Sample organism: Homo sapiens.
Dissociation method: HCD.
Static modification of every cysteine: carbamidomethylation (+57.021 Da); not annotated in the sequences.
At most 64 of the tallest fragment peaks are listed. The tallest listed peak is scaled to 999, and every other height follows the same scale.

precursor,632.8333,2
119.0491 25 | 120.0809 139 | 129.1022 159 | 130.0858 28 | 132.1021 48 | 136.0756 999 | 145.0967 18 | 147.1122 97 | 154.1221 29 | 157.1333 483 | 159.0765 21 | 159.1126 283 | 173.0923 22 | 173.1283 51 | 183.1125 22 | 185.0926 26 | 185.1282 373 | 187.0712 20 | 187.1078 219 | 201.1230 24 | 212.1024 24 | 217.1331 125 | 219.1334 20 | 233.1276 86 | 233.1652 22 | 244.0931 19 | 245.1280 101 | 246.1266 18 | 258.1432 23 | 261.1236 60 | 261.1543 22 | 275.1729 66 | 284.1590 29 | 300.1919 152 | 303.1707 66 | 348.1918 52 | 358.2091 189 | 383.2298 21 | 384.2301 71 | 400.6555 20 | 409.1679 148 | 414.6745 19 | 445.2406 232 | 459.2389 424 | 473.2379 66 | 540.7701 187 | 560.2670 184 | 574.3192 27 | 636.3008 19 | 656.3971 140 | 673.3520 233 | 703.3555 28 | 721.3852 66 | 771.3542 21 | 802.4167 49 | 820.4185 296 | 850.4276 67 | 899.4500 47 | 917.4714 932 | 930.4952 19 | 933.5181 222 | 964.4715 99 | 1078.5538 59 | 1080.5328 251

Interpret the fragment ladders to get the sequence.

The neutral mass is 1263.652 Da for the 2+ precursor at m/z 632.8333.

The y ladder begins at 19.018 (water plus a proton) and is read from the C-terminus:
y1 147.1122: +128.0944 = K
y2 261.1543: +114.0421 = N
y3 358.2091: +97.0548 = P
y5 560.2670: +202.0579 = possibly A + M, or D + S (order not shown)
y6 673.3520: +113.0850 = L/I
y8 917.4714: +244.1194 = possibly F + P, or L/I + M (order not shown)
y9 1080.5328: +163.0614 = Y
MH+ minus the last y ion: 184.13 = possibly A + L/I (order not shown)

b series, N-terminal end first, starting from the mass of a proton (1.007):
b2 185.1282: +184.1209 = possibly A + L/I (order not shown)
b3 348.1918: +163.0636 = Y
b4 445.2406: +97.0488 = P
b ion 820.4185: +375.1779 = an open gap

Across the two ladders, b 445.2406 to the complement of y 673.3520: 147.07 = F
Across the two ladders, b 820.4185 to the complement of y 560.2670: 115.02 = D
Across the two ladders, b 820.4185 to the complement of y 358.2091: 87.04 = S

Combined: <184.1209>YPFLDSPNK. These steps give only the mass of each gap. Mass does not tell L from I, so L stands for either.

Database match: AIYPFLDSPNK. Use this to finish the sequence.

184.1209 = AI (calculated 184.121)
The whole peptide comes to 1263.650 Da, against 1263.652 measured.

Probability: 0.99
Fragment annotation: 147.11 is y1+; 261.15 is y2+; 358.21 is y3+; 560.27 is y5+; 673.35 is y6+; 917.47 is y8+; 459.24 is y8++; 1080.53 is y9+; 540.77 is y9++; 185.13 is b2+; 348.19 is b3+; 445.24 is b4+; 820.42 is b7+; 129.10 is y1-H2O+; 130.09 is y1-NH3+; 802.42 is b7-H2O+; 157.13 is a2+; 185.09 is internal SP; 212.10 is internal PN; 217.13 is internal PF-CO; 233.13 is internal YP-CO; 245.13 is internal PF; 261.12 is internal YP; 473.24 is internal PFLD; 120.08 is immonium F; 136.08 is immonium Y